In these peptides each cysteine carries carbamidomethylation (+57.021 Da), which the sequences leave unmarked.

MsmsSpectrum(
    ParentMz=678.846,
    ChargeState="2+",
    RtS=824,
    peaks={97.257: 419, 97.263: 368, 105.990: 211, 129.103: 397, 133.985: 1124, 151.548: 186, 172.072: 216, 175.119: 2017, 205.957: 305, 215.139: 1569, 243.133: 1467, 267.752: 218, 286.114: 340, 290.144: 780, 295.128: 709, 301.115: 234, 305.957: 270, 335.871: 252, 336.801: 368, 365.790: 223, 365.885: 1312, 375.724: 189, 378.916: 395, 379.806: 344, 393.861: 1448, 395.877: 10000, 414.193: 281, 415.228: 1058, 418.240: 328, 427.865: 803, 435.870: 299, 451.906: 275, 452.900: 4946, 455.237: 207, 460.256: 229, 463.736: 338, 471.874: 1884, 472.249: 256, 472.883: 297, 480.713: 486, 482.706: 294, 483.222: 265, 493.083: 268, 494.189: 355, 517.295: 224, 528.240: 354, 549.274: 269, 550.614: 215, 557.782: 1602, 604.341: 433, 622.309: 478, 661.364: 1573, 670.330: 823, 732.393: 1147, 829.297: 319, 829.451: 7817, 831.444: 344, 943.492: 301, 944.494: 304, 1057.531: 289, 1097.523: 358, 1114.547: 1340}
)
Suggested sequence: LEGNNPAGSVKDR, probability 0.99
PTMs: none; Elemental formula: C55H93N19O21; Share of listed intensity explained: 46%; Bond coverage: 11 of 12; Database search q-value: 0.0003; Stretches of unproven order: S9-V10
Assigned peaks:
| m/z | ion |
|---|---|
| 172.072 | internal GN |
| 175.119 | y_1 |
| 215.139 | a_2 |
| 243.133 | b_2 |
| 286.114 | internal GNN |
| 290.144 | y_2 |
| 301.115 | internal EGN |
| 414.193 | b_4 |
| 415.228 | y_8(2+) |
| 418.240 | y_3 |
| 463.736 | y_9-NH3(2+) |
| 472.249 | y_9(2+) |
| 528.240 | b_5 |
| 549.274 | y_11-NH3(2+) |
| 557.782 | y_11(2+) |
| 604.341 | y_5 |
| 622.309 | y_12(2+) |
| 661.364 | y_6 |
| 670.330 | prec-NH3(2+) |
| 732.393 | y_7 |
| 829.451 | y_8 |
| 943.492 | y_9 |
| 944.494 | y_9 iso1 |
| 1057.531 | y_10 |
| 1097.523 | y_11-NH3 |
| 1114.547 | y_11 |

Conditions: Enzyme used for proteolysis: trypsin. Ion dissociation was performed by HCD.